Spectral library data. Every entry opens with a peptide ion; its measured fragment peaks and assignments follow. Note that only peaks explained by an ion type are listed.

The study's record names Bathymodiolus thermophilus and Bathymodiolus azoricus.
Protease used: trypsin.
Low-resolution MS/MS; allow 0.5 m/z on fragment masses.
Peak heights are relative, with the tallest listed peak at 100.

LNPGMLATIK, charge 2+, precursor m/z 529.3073
211.09 <4.04> b2-NH3
228.19 <18.33> b2
361.20 <2.10> y3
415.86 <54.15> y8(2+)
432.32 <2.07> y4
513.17 <2.58> b5
520.16 <11.88> parent-H2O(2+)
545.37 <2.04> y5
830.49 <100.00> y8
831.57 <4.88> y8 iso1
Reliability: very strong